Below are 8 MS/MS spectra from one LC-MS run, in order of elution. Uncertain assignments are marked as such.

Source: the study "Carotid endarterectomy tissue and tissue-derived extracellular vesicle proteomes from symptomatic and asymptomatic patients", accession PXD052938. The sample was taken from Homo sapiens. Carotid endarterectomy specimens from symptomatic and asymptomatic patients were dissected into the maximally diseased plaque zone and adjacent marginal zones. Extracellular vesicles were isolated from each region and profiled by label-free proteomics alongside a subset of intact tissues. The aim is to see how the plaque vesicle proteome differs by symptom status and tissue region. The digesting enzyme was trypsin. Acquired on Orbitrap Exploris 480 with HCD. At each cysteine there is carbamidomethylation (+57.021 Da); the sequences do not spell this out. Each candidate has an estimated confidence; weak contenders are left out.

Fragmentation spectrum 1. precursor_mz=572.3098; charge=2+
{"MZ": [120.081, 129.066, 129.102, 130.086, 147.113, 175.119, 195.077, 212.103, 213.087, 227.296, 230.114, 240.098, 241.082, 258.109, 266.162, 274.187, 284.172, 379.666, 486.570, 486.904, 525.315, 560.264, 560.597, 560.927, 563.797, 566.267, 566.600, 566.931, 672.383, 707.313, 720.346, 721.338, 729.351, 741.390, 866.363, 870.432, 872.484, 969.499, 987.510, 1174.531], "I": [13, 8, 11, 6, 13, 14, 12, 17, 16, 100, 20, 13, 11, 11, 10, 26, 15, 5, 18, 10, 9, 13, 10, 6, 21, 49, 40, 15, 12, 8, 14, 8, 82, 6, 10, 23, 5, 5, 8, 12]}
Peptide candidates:
1. RDVAVAEEVR (prob. 98%)
Explained intensity: 15% | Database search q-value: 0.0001 | Species: Homo sapiens
Peak annotations: 175.119 y1 +R; 274.187 y2 +V; 872.484 y8; 987.510 y9 +D; 741.390 b7; 870.432 b8 +E; 969.499 b9 +V; 563.797 prec-NH3²⁺

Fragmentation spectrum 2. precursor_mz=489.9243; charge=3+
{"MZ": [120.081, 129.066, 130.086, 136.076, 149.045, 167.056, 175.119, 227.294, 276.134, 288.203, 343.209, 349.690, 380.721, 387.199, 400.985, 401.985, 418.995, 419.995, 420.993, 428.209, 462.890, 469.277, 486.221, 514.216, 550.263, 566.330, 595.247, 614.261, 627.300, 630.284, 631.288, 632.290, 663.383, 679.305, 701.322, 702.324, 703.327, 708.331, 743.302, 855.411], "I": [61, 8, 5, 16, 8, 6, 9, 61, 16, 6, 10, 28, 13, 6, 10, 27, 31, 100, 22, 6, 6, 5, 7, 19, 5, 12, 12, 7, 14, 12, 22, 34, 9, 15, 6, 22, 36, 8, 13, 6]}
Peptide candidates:
1. HAQEELPPPPPQK (prob. 90%)
Explained intensity: 9% | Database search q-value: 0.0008 | Species: Homo sapiens
Peak annotations: 469.277 y4; 566.330 y5 +P; 663.383 y6 +P; 380.721 y7²⁺ +P; 595.247 b5; 708.331 b6 +L; 130.086 y1-NH3

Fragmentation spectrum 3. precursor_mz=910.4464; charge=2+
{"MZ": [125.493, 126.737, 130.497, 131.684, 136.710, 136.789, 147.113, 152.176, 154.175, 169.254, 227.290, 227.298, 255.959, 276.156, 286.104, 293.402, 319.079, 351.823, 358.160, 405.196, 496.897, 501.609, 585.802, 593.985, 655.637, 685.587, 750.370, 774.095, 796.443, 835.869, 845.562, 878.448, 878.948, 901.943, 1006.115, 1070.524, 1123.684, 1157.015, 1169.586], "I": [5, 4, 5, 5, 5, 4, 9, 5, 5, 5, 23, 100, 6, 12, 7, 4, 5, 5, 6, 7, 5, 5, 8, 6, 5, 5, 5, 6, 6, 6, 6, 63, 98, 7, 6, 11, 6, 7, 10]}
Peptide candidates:
1. RGSIGENQVEVM[Oxidation]VEEK (prob. 90%)
Explained intensity: 43% | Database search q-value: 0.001 | Species: Homo sapiens
Peak annotations: 147.113 y1 +K; 276.156 y2 +E; 405.196 y3 +E; 750.370 y6 +VM[Oxidation]V; 1070.524 b10; 1169.586 b11 +V; 878.448 prec-CH4SO²⁺; 878.948 prec-CH4SO²⁺ M+1

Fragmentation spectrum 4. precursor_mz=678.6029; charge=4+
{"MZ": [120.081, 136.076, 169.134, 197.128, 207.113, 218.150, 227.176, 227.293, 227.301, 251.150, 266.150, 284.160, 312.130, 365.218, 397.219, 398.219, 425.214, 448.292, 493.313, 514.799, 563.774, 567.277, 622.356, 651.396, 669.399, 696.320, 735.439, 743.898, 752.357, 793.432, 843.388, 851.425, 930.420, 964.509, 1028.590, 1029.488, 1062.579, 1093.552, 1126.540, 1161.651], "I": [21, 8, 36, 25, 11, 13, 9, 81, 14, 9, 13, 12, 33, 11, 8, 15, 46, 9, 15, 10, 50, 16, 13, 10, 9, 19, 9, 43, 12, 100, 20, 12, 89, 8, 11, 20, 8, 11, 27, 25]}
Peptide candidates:
1. SSHLPTEVIEKPPAVPVSFEFSDAK (prob. 99%)
Explained intensity: 72% | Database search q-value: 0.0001 | Species: Homo sapiens
Peak annotations: 218.150 y2 +AK; 567.277 y5 +FSD; 696.320 y6 +E; 843.388 y7 +F; 930.420 y8 +S; 1029.488 y9 +V; 1126.540 y10 +P; 563.774 y10²⁺; 312.130 b3 +SSH; 425.214 b4 +L; 752.357 b7 +PTE; 851.425 b8 +V; 964.509 b9 +I; 1093.552 b10 +E; 743.898 b14²⁺; 793.432 b15²⁺ +V; 397.219 a4; 169.134 int VP-CO; 197.128 int VP; 251.150 int HL; 266.150 int PPA; 284.160 int PVS; 365.218 int PPAV; 120.081 immonium F

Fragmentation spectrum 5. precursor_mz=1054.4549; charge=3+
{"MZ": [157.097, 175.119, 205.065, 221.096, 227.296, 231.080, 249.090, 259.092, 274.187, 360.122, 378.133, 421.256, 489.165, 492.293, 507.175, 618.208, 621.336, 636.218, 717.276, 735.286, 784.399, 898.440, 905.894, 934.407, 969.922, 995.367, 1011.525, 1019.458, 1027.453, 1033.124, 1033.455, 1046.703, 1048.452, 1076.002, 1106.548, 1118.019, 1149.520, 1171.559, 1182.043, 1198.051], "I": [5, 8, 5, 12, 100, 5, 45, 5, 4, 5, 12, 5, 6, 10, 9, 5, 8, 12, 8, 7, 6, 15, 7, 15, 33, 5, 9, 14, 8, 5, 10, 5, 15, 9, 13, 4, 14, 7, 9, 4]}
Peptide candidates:
1. M[Oxidation]TEEEVEM[Oxidation]LVAGHEDSNGCINYEAFVR (prob. 99%)
Explained intensity: 67% | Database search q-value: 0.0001 | Species: Homo sapiens
Peak annotations: 175.119 y1 +R; 274.187 y2 +V; 421.256 y3 +F; 492.293 y4 +A; 621.336 y5 +E; 784.399 y6 +Y; 898.440 y7 +N; 1011.525 y8 +I; 1171.559 y9 +C; 905.894 y15²⁺; 934.407 y16²⁺ +G; 969.922 y17²⁺ +A; 1019.458 y18²⁺ +V; 1076.002 y19²⁺ +L; 1149.520 y20²⁺ +M[Oxidation]; 249.090 b2 +M[Oxidation]T; 378.133 b3 +E; 507.175 b4 +E; 636.218 b5 +E; 735.286 b6 +V; 231.080 b2-H2O; 360.122 b3-H2O; 489.165 b4-H2O; 618.208 b5-H2O; 717.276 b6-H2O; 221.096 a2; 1033.124 prec-CH4SO³⁺; 1048.452 prec-H2O³⁺; 259.092 int EE; 1033.455 prec-CH4SO³⁺ M+1

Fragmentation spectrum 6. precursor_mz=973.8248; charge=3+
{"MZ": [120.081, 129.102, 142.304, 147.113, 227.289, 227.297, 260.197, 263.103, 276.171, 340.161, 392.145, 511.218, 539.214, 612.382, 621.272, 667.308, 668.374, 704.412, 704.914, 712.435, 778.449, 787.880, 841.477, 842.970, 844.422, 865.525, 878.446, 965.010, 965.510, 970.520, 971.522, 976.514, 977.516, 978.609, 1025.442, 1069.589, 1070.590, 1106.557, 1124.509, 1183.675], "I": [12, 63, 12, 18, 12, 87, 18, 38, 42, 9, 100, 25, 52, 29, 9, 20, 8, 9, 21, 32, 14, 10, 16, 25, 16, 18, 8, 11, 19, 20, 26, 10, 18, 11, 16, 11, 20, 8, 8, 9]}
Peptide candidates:
1. RASAILPGVLGSETLSNEVFQESEEEK (prob. 90%)
Explained intensity: 20% | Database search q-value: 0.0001 | Species: Homo sapiens
Peak annotations: 147.113 y1 +K; 621.272 y5; 1025.442 y8 +FQE; 1124.509 y9 +V; 612.382 b6; 865.525 b9 +PGV; 978.609 b10 +L; 129.102 y1-H2O; 120.081 immonium F

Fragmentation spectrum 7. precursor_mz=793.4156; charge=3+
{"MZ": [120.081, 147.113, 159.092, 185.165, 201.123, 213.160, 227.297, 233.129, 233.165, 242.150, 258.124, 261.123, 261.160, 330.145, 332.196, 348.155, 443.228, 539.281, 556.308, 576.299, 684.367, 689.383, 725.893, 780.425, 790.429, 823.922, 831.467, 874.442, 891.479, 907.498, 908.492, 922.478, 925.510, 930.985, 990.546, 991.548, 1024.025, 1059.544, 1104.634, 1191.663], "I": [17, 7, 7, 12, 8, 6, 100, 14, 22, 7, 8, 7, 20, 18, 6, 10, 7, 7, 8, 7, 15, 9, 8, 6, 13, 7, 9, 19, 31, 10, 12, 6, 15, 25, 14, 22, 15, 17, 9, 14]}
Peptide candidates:
1. FLAWLTEAETTANVLQDATRK (prob. 90%)
Explained intensity: 31% | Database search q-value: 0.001 | Species: Homo sapiens
Peak annotations: 147.113 y1 +K; 831.467 y7; 823.922 y15²⁺; 874.442 y16²⁺ +T; 930.985 y17²⁺ +L; 1024.025 y18²⁺ +W; 1059.544 y19²⁺ +A; 261.160 b2 +FL; 332.196 b3 +A; 922.478 y17-NH3²⁺; 233.165 a2; 120.081 immonium F; 159.092 immonium W

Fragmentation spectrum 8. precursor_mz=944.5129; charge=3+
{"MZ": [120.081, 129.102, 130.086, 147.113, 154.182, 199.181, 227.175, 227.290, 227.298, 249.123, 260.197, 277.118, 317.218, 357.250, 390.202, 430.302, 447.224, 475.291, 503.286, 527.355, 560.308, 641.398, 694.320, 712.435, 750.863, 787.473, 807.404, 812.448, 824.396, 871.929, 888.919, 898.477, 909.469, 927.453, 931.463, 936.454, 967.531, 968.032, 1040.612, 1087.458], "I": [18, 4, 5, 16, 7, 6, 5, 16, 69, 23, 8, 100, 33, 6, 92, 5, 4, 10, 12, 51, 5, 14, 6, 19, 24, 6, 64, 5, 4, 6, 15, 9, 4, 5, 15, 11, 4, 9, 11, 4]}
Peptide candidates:
1. APGVGGAFAGIPGVGPFGGPQPGVPLGYPIK (prob. 60%)
Peak annotations: 147.113 y1 +K; 260.197 y2 +I; 357.250 y3 +P; 787.473 y7; 1040.612 y10 +PGV; 812.448 y16²⁺; 967.531 y20²⁺; 898.477 b11; 129.102 y1-H2O; 130.086 y1-NH3; 503.286 y4-NH3; 560.308 y5-NH3; 120.081 immonium F; 968.032 y20²⁺ M+1